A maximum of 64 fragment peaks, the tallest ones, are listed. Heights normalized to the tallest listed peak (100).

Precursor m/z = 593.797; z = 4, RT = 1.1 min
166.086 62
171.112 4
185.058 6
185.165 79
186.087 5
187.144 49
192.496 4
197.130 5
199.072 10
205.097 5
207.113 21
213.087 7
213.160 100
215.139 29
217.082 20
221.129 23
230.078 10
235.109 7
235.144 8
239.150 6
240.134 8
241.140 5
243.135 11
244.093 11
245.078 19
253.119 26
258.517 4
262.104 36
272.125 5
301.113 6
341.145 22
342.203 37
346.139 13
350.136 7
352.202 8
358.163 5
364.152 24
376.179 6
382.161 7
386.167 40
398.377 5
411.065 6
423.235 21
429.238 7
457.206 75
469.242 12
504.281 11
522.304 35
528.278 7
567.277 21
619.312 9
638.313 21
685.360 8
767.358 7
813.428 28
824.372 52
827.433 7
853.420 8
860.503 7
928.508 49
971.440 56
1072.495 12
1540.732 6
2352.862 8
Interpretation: (cam)-VDNAVASFDPDQKPIVDKNDK
Probability: 0.40
Other contenders: other (0.60)
Measured neutral mass: 2371.159 Da
Marked peaks: 376.179 (y3), 504.281 (y4), 619.312 (y5), 240.134 (y6+++), 928.508 (y8), 272.125 (b2), 386.167 (b3), 457.206 (b4)

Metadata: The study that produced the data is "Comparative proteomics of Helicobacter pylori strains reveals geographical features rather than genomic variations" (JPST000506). Sample details: organism: Helicobacter pylori. Digestion of the proteins employed trypsin.